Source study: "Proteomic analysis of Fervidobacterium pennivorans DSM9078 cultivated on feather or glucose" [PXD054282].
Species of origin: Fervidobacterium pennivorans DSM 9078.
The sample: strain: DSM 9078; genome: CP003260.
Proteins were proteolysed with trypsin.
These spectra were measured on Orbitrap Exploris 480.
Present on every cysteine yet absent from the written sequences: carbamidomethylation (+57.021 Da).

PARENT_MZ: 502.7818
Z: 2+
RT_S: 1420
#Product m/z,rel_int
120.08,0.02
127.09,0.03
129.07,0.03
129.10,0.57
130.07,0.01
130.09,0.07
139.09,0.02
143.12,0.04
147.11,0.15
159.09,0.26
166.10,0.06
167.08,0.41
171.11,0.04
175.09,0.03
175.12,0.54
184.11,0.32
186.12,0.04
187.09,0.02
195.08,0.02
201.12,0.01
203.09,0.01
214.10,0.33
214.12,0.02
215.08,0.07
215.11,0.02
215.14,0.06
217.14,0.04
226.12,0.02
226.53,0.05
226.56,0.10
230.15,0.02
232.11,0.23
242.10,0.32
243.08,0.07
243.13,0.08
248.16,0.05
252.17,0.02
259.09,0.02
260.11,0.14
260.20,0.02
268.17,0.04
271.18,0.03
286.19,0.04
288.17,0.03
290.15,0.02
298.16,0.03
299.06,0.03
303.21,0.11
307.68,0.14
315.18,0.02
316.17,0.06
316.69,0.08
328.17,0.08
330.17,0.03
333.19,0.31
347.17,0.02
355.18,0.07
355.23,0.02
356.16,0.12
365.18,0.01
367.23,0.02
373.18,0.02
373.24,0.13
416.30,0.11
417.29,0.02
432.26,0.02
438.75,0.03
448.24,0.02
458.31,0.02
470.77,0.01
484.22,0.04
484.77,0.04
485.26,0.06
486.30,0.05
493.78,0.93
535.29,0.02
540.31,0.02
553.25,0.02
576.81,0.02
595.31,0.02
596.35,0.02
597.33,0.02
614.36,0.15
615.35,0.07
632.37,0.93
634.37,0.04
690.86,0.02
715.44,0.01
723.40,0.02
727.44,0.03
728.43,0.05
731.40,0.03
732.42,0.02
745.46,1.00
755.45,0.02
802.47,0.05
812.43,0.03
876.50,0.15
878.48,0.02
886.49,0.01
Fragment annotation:
  175.12 y_1+ +R
  303.21 y_2+ +K
  416.30 y_3+ +L
  252.17 y_4++ +S
  632.37 y_5+ +E
  316.69 y_5++
  745.46 y_6+ +I
  373.24 y_6++
  876.50 y_7+ +M
  438.75 y_7++
  260.11 b_2+ +QM
  286.19 y_2-NH3+
  486.30 y_4-NH3+
  614.36 y_5-H2O+
  615.35 y_5-NH3+
  307.68 y_5-H2O++
  727.44 y_6-H2O+
  728.43 y_6-NH3+
  242.10 b_2-H2O+
  243.08 b_2-NH3+
  355.18 b_3-H2O+
  356.16 b_3-NH3+
  484.22 b_4-H2O+
  812.43 b_7-H2O+
  232.11 a_2+
  493.78 precursor-H2O++
  201.12 internal SL
  330.17 internal IES
Top candidate: QMIESLKR - secure
PTMs: none; Error: +0.6 ppm; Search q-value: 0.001; From protein: Protein translocase subunit yajC (Ferpe_1761, H9UE71); Measured neutral mass: 1003.549 Da; Order not shown by the fragments: none